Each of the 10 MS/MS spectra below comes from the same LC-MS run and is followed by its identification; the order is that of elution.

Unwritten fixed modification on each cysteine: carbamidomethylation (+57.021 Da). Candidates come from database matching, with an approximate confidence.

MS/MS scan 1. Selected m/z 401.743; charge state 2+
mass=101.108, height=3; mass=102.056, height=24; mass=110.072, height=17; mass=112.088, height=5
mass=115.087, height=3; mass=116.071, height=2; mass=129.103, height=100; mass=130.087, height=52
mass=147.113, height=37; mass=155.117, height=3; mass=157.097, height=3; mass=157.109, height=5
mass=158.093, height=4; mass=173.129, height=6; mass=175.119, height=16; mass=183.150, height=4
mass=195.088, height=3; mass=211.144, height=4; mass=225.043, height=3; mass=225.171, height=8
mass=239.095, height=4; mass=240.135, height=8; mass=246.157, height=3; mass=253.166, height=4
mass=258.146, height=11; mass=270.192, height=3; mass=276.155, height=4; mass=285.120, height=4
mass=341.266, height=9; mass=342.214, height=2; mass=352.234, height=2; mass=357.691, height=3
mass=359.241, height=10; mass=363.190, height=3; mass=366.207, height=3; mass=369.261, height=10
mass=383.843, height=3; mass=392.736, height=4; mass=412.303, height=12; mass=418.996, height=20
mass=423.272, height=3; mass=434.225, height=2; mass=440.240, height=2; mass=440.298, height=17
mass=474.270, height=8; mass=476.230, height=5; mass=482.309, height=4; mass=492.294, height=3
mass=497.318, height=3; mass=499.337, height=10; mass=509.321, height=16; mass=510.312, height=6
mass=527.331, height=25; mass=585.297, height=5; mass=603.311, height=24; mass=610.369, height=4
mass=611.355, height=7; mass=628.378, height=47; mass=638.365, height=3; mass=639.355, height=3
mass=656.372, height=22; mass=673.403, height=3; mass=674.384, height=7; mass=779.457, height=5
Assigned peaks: 147.113 -> y1 +K, 276.155 -> y2 +E, 363.190 -> y3 +S, 434.225 -> y4 +A, 270.192 -> b2 +RL, 369.261 -> b3 +V, 440.298 -> b4 +A, 527.331 -> b5 +S, 656.372 -> b6 +E, 129.103 -> y1-H2O, 130.087 -> y1-NH3, 258.146 -> y2-H2O, 253.166 -> b2-NH3, 352.234 -> b3-NH3, 423.272 -> b4-NH3, 509.321 -> b5-H2O, 638.365 -> b6-H2O, 341.266 -> a3, 412.303 -> a4, 499.337 -> a5, 628.378 -> a6, 392.736 -> prec-H2O++, 101.108 -> immonium K, 102.056 -> immonium E, 112.088 -> immonium R-NH3
Leading candidate: RLVASEK 99%

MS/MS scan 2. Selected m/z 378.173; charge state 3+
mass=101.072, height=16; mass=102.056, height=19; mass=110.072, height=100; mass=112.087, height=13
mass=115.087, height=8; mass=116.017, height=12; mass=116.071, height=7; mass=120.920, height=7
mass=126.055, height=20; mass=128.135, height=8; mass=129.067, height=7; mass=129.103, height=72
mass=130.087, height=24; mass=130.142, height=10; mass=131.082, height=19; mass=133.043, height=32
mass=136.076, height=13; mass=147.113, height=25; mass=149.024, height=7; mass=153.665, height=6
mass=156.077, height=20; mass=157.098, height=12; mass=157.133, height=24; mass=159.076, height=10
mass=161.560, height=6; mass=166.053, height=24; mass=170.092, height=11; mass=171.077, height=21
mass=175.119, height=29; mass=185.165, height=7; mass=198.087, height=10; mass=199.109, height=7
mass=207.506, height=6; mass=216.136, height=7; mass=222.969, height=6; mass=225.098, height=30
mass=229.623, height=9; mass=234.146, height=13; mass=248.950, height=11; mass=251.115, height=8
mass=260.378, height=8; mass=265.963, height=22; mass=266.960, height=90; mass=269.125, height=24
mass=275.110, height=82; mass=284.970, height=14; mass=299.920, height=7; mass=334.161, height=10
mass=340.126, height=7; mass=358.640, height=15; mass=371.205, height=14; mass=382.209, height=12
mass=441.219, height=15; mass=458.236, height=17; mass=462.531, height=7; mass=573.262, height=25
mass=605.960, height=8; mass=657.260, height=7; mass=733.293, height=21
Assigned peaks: 147.113 -> y1 +K, 234.146 -> y2 +S, 371.205 -> y3 +H, 458.236 -> y4 +S, 229.623 -> y4++, 573.262 -> y5 +D, 733.293 -> y6 +C, 129.103 -> y1-H2O, 130.087 -> y1-NH3, 216.136 -> y2-H2O, 358.640 -> y6-NH3++, 198.087 -> b2-H2O, 269.125 -> b3-H2O, 382.209 -> b4-H2O, 657.260 -> b6-H2O, 101.072 -> a1, 340.126 -> int. DSH, 110.072 -> immonium H, 133.043 -> immonium C(cam)
Leading candidate: QSALCDSHSK 99%

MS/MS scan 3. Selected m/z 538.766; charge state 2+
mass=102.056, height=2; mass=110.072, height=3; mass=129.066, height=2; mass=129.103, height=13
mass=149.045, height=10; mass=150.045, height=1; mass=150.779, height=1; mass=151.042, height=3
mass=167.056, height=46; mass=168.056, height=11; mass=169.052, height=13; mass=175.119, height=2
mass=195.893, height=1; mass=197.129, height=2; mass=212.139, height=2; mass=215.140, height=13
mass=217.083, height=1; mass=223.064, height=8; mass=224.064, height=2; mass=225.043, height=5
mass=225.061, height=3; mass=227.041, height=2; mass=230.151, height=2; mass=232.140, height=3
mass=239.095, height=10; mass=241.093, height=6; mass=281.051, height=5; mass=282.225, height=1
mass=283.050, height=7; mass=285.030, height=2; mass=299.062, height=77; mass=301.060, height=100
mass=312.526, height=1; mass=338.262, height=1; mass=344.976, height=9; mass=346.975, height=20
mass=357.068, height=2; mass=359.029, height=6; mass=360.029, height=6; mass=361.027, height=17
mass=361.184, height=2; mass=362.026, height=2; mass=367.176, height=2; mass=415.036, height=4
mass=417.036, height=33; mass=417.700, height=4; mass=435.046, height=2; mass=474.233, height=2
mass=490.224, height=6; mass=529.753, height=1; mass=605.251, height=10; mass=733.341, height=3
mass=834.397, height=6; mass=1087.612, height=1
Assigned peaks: 175.119 -> y1 +R, 232.140 -> y2 +G, 361.184 -> y3 +E, 490.224 -> y4 +E, 605.251 -> y5 +D, 733.341 -> y6 +K, 367.176 -> y6++, 834.397 -> y7 +T, 417.700 -> y7++, 102.056 -> a1, 215.140 -> a2, 529.753 -> prec-H2O++
Leading candidate: EITKDEEGR 90%

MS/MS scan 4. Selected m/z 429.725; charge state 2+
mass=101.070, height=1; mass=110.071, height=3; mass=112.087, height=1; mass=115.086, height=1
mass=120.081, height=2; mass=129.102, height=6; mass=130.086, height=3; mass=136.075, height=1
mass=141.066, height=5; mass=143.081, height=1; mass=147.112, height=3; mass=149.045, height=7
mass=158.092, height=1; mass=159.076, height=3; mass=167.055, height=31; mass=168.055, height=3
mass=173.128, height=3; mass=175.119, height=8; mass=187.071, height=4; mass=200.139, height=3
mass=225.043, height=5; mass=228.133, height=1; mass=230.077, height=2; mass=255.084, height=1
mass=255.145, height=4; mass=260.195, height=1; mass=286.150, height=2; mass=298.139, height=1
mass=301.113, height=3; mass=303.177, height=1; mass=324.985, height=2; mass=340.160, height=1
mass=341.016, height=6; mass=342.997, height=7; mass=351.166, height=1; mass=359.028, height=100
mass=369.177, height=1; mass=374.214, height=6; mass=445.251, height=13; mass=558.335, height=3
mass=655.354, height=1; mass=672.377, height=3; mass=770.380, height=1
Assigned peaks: 175.119 -> y1 +R, 303.177 -> y2 +Q, 374.214 -> y3 +A, 445.251 -> y4 +A, 558.335 -> y5 +L, 672.377 -> y6 +N, 187.071 -> b2 +AD, 301.113 -> b3 +N, 158.092 -> y1-NH3, 286.150 -> y2-NH3, 655.354 -> y6-NH3, 770.380 -> y7-NH3, 159.076 -> a2, 101.070 -> immonium Q, 112.087 -> immonium R-NH3
Leading candidate: ADNLAAQR 99%

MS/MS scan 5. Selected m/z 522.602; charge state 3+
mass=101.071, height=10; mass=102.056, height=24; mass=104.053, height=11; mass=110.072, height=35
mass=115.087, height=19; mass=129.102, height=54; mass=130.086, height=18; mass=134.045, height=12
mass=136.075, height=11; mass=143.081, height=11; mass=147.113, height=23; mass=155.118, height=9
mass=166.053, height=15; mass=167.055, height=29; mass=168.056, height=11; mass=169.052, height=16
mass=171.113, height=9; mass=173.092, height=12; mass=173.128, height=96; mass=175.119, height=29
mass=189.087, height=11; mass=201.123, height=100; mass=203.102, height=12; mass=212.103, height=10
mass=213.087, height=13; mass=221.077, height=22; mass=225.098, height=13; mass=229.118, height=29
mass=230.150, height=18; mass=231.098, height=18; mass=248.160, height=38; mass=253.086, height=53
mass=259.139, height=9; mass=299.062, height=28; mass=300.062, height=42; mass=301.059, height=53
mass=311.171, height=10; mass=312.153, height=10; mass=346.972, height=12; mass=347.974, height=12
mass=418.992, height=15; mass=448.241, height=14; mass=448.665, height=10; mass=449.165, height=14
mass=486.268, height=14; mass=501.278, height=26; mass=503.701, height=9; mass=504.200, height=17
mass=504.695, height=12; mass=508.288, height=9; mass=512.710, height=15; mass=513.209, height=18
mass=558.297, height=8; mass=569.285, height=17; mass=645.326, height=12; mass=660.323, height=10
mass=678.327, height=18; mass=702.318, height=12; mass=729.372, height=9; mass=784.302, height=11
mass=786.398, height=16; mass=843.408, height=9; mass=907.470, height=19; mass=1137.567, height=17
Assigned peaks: 147.113 -> y1 +K, 248.160 -> y2 +T, 448.241 -> y4 +AE, 678.327 -> y6 +TE, 907.470 -> y8 +TK, 1137.567 -> y10 +TE, 569.285 -> y10++, 229.118 -> b2 +VE, 129.102 -> y1-H2O, 130.086 -> y1-NH3, 230.150 -> y2-H2O, 660.323 -> y6-H2O, 312.153 -> b3-H2O, 201.123 -> a2, 102.056 -> immonium E
Leading candidate: VETVTETKTEAETK 99%

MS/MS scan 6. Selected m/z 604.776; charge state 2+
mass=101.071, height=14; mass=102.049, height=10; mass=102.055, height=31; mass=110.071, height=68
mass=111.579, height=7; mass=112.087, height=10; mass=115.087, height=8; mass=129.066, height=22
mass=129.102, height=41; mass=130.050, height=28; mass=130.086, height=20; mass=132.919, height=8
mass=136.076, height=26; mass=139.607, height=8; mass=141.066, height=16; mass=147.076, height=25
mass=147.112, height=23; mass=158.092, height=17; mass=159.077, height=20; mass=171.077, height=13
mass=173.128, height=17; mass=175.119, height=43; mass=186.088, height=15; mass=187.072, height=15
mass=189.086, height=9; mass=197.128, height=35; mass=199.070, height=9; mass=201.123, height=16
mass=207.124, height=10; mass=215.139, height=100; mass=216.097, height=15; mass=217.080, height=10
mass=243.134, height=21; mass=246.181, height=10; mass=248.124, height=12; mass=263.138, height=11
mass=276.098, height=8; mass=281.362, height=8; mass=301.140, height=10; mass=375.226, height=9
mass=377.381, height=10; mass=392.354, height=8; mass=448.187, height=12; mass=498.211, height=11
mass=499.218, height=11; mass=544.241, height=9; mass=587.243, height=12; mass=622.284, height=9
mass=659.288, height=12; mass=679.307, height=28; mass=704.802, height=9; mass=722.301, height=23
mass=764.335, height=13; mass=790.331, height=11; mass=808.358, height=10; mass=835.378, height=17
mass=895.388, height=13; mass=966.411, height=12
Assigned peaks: 147.112 -> y1 +K, 246.181 -> y2 +V, 375.226 -> y3 +E, 622.284 -> y5 +SC, 679.307 -> y6 +G, 808.358 -> y7 +E, 895.388 -> y8 +S, 448.187 -> y8++, 966.411 -> y9 +A, 243.134 -> b2 +EI, 129.102 -> y1-H2O, 130.086 -> y1-NH3, 790.331 -> y7-H2O, 102.055 -> a1, 215.139 -> a2
Leading candidate: EIASEGSCEVK 99%

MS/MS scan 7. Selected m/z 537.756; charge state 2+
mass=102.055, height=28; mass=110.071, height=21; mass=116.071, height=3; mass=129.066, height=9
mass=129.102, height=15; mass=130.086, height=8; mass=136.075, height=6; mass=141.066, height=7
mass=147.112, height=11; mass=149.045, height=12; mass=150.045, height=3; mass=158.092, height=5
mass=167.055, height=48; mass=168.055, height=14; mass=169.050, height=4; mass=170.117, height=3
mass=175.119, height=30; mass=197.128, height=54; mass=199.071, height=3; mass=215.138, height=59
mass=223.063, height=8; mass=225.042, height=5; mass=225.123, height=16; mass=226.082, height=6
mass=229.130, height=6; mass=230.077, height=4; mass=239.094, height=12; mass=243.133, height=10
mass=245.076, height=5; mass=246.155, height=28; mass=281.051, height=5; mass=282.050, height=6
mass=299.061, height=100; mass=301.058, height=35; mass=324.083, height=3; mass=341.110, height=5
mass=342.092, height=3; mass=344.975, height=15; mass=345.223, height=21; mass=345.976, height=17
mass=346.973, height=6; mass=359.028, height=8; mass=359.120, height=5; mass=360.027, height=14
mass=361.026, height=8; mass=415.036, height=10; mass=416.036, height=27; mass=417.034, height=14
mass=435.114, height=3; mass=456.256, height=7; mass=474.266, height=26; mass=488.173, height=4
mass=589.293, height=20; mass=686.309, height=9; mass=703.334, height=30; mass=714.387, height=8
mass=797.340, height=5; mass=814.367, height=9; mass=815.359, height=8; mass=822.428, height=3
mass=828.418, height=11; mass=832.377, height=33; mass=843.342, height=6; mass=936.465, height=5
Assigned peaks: 175.119 -> y1 +R, 246.155 -> y2 +A, 345.223 -> y3 +V, 474.266 -> y4 +E, 589.293 -> y5 +D, 703.334 -> y6 +N, 832.377 -> y7 +E, 243.133 -> b2 +EL, 158.092 -> y1-NH3, 229.130 -> y2-NH3, 456.256 -> y4-H2O, 686.309 -> y6-NH3, 814.367 -> y7-H2O, 225.123 -> b2-H2O, 102.055 -> a1, 215.138 -> a2, 341.110 -> int. END-H2O, 359.120 -> int. END
Leading candidate: ELENDEVAR 99%

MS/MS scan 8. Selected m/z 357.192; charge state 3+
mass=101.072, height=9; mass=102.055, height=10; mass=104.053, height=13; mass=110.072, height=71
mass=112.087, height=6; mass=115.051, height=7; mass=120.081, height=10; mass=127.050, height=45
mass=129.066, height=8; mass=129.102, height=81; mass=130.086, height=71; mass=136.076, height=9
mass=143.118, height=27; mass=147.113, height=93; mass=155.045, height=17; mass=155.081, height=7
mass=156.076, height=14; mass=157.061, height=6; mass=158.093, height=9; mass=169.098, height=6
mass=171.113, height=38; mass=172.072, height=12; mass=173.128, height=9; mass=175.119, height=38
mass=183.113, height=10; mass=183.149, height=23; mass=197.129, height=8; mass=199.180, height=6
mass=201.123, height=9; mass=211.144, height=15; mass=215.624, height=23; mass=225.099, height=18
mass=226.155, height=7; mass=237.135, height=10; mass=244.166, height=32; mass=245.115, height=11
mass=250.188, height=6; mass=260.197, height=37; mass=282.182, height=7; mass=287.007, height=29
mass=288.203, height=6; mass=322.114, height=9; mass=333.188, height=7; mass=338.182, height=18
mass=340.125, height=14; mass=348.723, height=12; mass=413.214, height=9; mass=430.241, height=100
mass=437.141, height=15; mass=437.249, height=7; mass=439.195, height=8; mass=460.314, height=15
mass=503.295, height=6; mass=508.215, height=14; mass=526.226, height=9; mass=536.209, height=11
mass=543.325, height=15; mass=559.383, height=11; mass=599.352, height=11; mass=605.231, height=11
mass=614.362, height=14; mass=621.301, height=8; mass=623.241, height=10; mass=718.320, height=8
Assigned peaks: 147.113 -> y1 +K, 260.197 -> y2 +I, 460.314 -> y4 +SI, 559.383 -> y5 +V, 348.723 -> y6++ +H, 172.072 -> b2 +GN, 129.102 -> y1-H2O, 130.086 -> y1-NH3, 155.045 -> b2-NH3, 322.114 -> int. SDH-H2O, 340.125 -> int. SDH, 437.249 -> int. HVSI, 439.195 -> int. SDHV, 110.072 -> immonium H
Leading candidate: GNSDHVSIIK 99%

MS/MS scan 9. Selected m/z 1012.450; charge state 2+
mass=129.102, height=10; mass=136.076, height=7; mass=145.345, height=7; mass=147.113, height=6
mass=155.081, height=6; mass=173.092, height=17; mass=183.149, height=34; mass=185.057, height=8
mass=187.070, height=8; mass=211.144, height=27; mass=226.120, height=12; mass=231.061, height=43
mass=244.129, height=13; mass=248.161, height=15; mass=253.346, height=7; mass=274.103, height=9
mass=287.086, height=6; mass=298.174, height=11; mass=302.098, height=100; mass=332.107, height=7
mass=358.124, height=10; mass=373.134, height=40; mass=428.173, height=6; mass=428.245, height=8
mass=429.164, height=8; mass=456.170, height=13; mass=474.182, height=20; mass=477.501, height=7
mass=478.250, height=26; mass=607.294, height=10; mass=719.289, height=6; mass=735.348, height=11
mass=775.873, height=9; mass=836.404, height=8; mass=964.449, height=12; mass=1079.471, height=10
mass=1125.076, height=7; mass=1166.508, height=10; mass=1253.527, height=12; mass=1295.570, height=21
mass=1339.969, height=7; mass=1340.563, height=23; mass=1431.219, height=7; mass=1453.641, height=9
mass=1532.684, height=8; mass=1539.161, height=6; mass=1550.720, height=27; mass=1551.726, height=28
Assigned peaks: 147.113 -> y1 +K, 248.161 -> y2 +T, 478.250 -> y4 +TE, 607.294 -> y5 +E, 735.348 -> y6 +Q, 836.404 -> y7 +T, 964.449 -> y8 +Q, 1079.471 -> y9 +D, 1166.508 -> y10 +S, 1253.527 -> y11 +S, 1340.563 -> y12 +S, 1453.641 -> y13 +L, 1550.720 -> y14 +P, 775.873 -> y14++, 231.061 -> b2 +DD, 302.098 -> b3 +A, 373.134 -> b4 +A, 474.182 -> b5 +T, 129.102 -> y1-H2O, 1532.684 -> y14-H2O, 456.170 -> b5-H2O, 274.103 -> a3, 155.081 -> int. AT-H2O, 173.092 -> int. AT, 183.149 -> int. PL-CO, 187.070 -> int. DA, 211.144 -> int. PL, 244.129 -> int. AAT, 298.174 -> int. PLS, 1551.726 -> y14 M+1
Leading candidate: DDAATPLSSSDQTQETETK 99%

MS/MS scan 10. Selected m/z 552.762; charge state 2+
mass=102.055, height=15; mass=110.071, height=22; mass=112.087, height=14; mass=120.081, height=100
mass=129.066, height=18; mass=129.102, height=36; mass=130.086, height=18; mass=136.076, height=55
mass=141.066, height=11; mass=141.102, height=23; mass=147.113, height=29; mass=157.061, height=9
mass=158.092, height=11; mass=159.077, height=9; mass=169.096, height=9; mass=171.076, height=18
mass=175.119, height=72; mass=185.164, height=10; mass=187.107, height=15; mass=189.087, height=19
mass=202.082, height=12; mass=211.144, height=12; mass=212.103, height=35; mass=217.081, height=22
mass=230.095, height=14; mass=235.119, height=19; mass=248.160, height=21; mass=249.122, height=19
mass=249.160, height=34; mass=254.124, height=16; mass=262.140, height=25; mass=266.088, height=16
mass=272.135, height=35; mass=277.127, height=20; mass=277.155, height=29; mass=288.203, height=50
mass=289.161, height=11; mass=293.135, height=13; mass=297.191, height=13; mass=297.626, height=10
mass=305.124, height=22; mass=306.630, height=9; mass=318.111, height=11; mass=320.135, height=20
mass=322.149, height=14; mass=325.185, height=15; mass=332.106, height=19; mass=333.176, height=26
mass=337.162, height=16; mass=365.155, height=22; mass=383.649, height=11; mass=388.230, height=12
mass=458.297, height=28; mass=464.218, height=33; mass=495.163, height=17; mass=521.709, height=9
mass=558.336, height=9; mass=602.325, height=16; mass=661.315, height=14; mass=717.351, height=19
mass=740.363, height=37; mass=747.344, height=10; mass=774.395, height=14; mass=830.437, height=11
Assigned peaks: 175.119 -> y1 +R, 288.203 -> y2 +L, 661.315 -> y5 +EED, 774.395 -> y6 +L, 202.082 -> b2 +NS, 158.092 -> y1-NH3, 102.055 -> immonium E, 112.087 -> immonium R-NH3
Leading candidate: NSELEEDLR 90%

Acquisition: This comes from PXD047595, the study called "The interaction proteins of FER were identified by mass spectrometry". Organism(s): Arabidopsis thaliana. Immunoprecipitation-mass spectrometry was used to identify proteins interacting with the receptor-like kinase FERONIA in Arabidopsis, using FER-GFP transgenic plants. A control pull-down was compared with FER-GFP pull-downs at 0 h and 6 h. Experimental condition: genotype: FER-GFP transgenic; treatment: FER-GFP pull-down. Protein cleavage by trypsin. Run on Q Exactive Plus, fragmented with HCD.